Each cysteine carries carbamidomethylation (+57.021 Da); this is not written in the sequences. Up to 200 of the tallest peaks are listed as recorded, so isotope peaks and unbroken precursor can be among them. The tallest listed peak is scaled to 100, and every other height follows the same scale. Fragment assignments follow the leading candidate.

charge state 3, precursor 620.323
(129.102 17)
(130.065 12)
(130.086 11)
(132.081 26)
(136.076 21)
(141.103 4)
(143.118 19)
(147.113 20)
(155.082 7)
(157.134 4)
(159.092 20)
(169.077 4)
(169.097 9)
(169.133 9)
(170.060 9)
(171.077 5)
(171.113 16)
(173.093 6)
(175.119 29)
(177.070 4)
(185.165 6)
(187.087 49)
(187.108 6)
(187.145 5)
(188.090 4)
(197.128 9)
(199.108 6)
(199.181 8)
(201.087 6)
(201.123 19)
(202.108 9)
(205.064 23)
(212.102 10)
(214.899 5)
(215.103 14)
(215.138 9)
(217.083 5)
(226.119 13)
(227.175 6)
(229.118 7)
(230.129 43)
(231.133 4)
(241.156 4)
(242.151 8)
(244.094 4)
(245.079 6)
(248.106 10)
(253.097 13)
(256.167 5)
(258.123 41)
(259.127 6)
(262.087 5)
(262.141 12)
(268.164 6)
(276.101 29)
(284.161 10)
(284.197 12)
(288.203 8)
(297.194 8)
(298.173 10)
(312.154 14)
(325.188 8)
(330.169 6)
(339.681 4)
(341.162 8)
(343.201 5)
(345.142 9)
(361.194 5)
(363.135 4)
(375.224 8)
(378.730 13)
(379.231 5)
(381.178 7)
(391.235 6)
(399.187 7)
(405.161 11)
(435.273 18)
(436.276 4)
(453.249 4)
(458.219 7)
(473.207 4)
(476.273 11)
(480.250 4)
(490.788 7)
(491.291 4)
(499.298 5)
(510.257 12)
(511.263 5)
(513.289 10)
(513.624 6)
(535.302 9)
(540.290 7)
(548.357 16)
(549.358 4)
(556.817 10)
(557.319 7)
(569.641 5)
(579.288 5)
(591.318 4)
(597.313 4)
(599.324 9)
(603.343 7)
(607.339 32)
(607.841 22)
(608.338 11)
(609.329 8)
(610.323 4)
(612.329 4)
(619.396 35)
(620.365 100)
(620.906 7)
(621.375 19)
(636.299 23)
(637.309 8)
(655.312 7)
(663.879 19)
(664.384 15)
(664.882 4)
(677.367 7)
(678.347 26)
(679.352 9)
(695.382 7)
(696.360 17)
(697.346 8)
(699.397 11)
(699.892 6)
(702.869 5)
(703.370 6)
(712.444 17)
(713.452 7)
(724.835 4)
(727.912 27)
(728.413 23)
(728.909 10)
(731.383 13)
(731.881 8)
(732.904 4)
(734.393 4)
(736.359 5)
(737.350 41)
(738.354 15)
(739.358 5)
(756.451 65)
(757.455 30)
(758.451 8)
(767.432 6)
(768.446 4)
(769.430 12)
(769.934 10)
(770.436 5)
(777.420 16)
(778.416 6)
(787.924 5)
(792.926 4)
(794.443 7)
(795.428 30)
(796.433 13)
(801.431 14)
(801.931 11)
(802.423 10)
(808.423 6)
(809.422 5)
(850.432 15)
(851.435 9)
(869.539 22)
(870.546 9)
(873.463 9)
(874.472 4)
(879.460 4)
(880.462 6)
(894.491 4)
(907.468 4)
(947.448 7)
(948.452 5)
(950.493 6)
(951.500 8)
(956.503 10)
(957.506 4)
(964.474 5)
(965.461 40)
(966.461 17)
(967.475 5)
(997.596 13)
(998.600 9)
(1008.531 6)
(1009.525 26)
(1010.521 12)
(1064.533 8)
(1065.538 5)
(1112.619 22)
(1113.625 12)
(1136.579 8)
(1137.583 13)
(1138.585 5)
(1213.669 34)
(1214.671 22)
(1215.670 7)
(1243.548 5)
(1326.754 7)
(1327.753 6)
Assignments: 175.119 -> y1 | 288.203 -> y2 | 435.273 -> y3 | 548.357 -> y4 | 756.451 -> y6 | 378.730 -> y6^2 | 869.539 -> y7 | 997.596 -> y8 | 499.298 -> y8^2 | 1112.619 -> y9 | 556.817 -> y9^2 | 1213.669 -> y10 | 607.339 -> y10^2 | 1326.754 -> y11 | 663.879 -> y11^2 | 699.397 -> y12^2 | 727.912 -> y13^2 | 801.431 -> y14^2 | 258.123 -> b2 | 405.161 -> b3 | 490.788 -> y8-NH3^2 | 769.430 -> y14-CH4SO^2 | 341.162 -> b3-CH4SO | 230.129 -> a2 | 242.151 -> internal-GAI | 276.101 -> internal-M[Oxidation]GA | 312.154 -> internal-ITD-H2O | 330.169 -> internal-ITD | 343.201 -> internal-GAIT | 345.142 -> internal-TDQ | 159.092 -> imm. W | 231.133 -> a2 iso1 | 259.127 -> b2 iso1 | 379.231 -> y6^2 iso1 | 436.276 -> y3 iso1 | 491.291 -> y8-NH3^2 iso1 | 549.358 -> y4 iso1 | 557.319 -> y9^2 iso1 | 607.841 -> y10^2 iso1 | 664.384 -> y11^2 iso1 | 664.882 -> y11^2 iso2 | 699.892 -> y12^2 iso1 | 728.413 -> y13^2 iso1 | 728.909 -> y13^2 iso2 | 757.455 -> y6 iso1 | 758.451 -> y6 iso2 | 769.934 -> y14-CH4SO^2 iso1 | 770.436 -> y14-CH4SO^2 iso2 | 801.931 -> y14^2 iso1 | 870.546 -> y7 iso1 | 998.600 -> y8 iso1 | 1113.625 -> y9 iso1 | 1214.671 -> y10 iso1 | 1215.670 -> y10 iso2 | 1327.753 -> y11 iso1
Best candidate: AWM[Oxidation]GAITDQIHALFIR
Chance of being right: 0.99
Modifications: oxidation on M3
Explained intensity: 36%
Cleavages seen: 13 of 15
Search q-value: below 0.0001
Source protein: Uncharacterized protein (Esi_0041_0117, D8LMW4)
Organism: Ectocarpus siliculosus
Precursor neutral mass: 1857.947 Da
Probably co-isolated: VPTPNVSVVDLTCTLDK [z=3] - 147.113 -> y1 | 197.128 -> b2 | 262.141 -> y2 | 375.224 -> y3 | 476.273 -> y4 | 608.338 -> b6 | 636.299 -> y5 | 737.350 -> y6 | 794.443 -> b8 | 850.432 -> y7 | 965.461 -> y8 | 1008.531 -> b10 | 1064.533 -> y9

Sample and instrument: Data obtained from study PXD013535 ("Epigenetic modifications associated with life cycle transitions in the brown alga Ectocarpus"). The biological source of the sample is Ectocarpus siliculosus. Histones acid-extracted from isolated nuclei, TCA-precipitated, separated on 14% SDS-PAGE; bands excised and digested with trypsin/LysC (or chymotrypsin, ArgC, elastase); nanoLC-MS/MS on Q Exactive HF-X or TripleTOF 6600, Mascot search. The digestion used trypsin. Fragmentation by HCD; spectra measured on Q Exactive HF-X.